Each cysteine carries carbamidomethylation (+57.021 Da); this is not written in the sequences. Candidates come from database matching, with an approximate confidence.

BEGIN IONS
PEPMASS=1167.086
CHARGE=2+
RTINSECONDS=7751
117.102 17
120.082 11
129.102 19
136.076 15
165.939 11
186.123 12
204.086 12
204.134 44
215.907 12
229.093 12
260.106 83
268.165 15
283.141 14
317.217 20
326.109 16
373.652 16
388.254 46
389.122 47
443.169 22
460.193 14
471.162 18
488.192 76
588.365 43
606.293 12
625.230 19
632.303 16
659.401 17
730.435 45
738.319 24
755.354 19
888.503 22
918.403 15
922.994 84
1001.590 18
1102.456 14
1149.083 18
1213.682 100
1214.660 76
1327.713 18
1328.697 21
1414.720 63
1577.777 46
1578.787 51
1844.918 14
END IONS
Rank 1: VCNNPGLYSNPDLSAAASLALGK picked at isotope +1 [good]
PTMs: only the fixed ones
Calculated mass: 2331.1529 Da
Matched intensity: 67%
Backbone bonds with an ion: 14 of 22
Fragment annotation: 1213.682 = y13, 922.994 = y19^2, 260.106 = b2, 488.192 = b4, 389.122 = internal CNN, 388.254 = y4, 730.435 = y8, 204.134 = y2, 588.365 = y6, 738.319 = b7-NH3, 888.503 = y10, 317.217 = y3, 129.102 = y1-H2O, 755.354 = b7, 625.230 = b6-NH3, 471.162 = b4-NH3, 1327.713 = y14, 1001.590 = y11, 659.401 = y7, 632.303 = internal PGLYSN, 136.076 = imm. Y, 268.165 = internal PGL, 918.403 = b8, 1102.456 = b10-NH3, 460.193 = a4, 229.093 = internal NN, 186.123 = y2-H2O

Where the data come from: The sample was sourced from Homo sapiens. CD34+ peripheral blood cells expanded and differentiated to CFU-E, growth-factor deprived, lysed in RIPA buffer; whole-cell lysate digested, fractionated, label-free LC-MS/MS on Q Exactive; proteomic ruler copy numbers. The sample: strain: primary erythroid progenitor (CFU-E) cells; material: whole cell lysate; clinical group: healthy donor; treatment: unstimulated, growth factor deprived; method: label-free LC-MS/MS, Q Exactive. Enzymatic digestion was performed using trypsin. Fragmentation method: HCD.